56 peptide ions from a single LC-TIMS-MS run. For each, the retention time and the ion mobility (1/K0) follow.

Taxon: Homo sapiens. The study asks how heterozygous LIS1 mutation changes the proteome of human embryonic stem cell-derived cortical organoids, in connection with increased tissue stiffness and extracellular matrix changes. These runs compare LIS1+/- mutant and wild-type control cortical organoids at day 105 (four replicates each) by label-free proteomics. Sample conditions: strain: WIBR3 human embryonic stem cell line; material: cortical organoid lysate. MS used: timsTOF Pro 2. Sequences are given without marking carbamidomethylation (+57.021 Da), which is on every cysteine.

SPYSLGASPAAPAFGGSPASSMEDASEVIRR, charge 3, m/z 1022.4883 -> 1/K0 1.067, RT 62.8 min
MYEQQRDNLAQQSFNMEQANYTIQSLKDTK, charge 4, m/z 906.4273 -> 1/K0 1.050, RT 57.6 min
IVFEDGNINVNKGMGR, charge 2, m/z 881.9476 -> 1/K0 1.108, RT 42.6 min
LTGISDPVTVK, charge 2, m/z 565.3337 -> 1/K0 0.879, RT 39.4 min
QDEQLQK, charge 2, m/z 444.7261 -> 1/K0 0.756, RT 2.5 min
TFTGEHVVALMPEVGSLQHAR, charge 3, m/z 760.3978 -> 1/K0 0.996, RT 56.7 min
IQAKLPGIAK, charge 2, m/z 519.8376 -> 1/K0 0.856, RT 27.9 min
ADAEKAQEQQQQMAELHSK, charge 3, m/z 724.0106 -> 1/K0 0.915, RT 14.3 min
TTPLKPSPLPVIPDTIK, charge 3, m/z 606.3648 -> 1/K0 0.903, RT 56.5 min
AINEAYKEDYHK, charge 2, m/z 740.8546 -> 1/K0 0.970, RT 10.5 min
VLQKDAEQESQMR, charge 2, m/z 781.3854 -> 1/K0 1.026, RT 12.1 min
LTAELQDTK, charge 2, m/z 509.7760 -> 1/K0 0.814, RT 17.9 min
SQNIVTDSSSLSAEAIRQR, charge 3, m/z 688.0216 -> 1/K0 0.938, RT 41.6 min
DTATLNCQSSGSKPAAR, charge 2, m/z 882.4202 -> 1/K0 1.033, RT 9.7 min
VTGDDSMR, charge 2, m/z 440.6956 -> 1/K0 0.750, RT 4.3 min
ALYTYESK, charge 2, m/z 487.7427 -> 1/K0 0.803, RT 18.6 min
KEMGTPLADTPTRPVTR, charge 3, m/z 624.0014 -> 1/K0 0.860, RT 25.2 min
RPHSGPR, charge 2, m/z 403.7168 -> 1/K0 0.756, RT 11.6 min
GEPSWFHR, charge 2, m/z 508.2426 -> 1/K0 0.811, RT 23.6 min
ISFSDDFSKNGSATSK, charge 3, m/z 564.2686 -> 1/K0 0.756, RT 32.0 min
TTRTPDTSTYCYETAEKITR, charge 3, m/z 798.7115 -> 1/K0 0.959, RT 30.8 min
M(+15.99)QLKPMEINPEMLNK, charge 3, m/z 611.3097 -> 1/K0 0.859, RT 48.3 min
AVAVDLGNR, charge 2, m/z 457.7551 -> 1/K0 0.767, RT 22.7 min
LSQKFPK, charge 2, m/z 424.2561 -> 1/K0 0.784, RT 8.4 min
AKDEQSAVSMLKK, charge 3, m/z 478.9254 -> 1/K0 0.743, RT 14.7 min
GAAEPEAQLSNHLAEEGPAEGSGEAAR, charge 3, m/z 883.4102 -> 1/K0 0.923, RT 37.7 min
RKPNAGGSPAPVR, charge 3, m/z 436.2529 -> 1/K0 0.773, RT 4.0 min
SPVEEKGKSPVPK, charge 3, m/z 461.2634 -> 1/K0 0.794, RT 7.6 min
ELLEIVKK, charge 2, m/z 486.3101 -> 1/K0 0.820, RT 30.7 min
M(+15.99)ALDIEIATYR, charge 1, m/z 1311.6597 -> 1/K0 1.529, RT 53.2 min
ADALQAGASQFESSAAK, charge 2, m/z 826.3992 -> 1/K0 1.026, RT 39.7 min
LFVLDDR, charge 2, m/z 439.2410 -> 1/K0 0.766, RT 44.3 min
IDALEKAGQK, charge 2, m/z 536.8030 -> 1/K0 0.851, RT 10.2 min
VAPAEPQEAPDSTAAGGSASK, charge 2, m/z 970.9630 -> 1/K0 1.077, RT 20.6 min
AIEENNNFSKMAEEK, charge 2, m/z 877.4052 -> 1/K0 1.076, RT 26.6 min
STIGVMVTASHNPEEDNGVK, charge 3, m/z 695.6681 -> 1/K0 0.911, RT 35.8 min
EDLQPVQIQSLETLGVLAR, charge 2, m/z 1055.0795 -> 1/K0 1.144, RT 80.8 min
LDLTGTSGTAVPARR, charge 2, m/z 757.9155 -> 1/K0 1.016, RT 29.5 min
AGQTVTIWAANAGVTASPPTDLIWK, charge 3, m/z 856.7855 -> 1/K0 0.943, RT 80.6 min
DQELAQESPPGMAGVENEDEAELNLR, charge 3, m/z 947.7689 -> 1/K0 0.971, RT 61.2 min
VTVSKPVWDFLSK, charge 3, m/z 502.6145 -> 1/K0 0.737, RT 58.8 min
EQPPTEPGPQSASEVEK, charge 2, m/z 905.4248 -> 1/K0 1.038, RT 25.4 min
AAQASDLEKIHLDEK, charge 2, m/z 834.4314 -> 1/K0 1.060, RT 29.7 min
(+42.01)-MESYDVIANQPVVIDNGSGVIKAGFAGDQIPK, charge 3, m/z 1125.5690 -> 1/K0 1.095, RT 81.6 min
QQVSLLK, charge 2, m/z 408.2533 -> 1/K0 0.767, RT 21.0 min
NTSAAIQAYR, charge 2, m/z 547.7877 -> 1/K0 0.842, RT 16.8 min
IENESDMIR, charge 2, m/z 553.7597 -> 1/K0 0.837, RT 22.2 min
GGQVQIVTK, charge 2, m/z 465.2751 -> 1/K0 0.777, RT 13.6 min
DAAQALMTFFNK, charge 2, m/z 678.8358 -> 1/K0 0.910, RT 77.4 min
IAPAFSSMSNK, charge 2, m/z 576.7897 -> 1/K0 0.860, RT 29.0 min
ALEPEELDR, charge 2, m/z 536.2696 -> 1/K0 0.838, RT 28.8 min
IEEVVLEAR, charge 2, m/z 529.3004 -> 1/K0 0.839, RT 35.8 min
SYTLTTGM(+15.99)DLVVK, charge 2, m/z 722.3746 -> 1/K0 0.984, RT 47.4 min
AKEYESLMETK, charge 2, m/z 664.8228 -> 1/K0 0.928, RT 22.7 min
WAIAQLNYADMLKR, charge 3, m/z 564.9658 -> 1/K0 0.811, RT 64.7 min
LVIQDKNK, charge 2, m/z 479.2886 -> 1/K0 0.817, RT 6.0 min